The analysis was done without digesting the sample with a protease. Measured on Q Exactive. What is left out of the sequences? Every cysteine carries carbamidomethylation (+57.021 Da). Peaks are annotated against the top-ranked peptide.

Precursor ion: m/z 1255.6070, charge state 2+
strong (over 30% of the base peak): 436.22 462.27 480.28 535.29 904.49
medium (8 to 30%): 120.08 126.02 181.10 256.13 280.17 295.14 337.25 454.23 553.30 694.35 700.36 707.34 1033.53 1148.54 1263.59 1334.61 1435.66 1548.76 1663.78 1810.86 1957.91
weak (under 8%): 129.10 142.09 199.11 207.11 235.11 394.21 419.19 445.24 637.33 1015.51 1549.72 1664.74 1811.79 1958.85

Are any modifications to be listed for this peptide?
Reportable modification: yes; acetylation on the N-terminus.

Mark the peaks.
Imm-F	120.08
b1	142.09
internal PT-H2O	181.10
internal PT	199.11
internal SF-CO	207.11
internal SF	235.11
b2	256.13
internal VFF	394.21
b4-H2O	436.22
internal PTVF	445.24
b4	454.23
b5-H2O	535.29
b5	553.30
y5	637.33
y6	694.35
b6	700.36
internal PTVFFD	707.34
y8	904.49
b18^2+	1015.51
y9	1033.53
y11	1263.59
y12	1334.61
y13	1435.66
y14	1548.76
y15	1663.78
y16	1810.86
y17	1957.91

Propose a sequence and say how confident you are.
(ac)-VNPTVFFDITADDEPLGRVSFE - secure, 99%

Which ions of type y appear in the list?
y5, y6, y8, y9, y11, y12, y13, y14, y15, y16 and y17.

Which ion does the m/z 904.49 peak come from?
m/z 904.49 corresponds to y8, i.e. the last 8 residues (PLGRVSFE), charge 1+.

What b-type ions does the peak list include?
b1, b2, b4, b5, b6 and b18.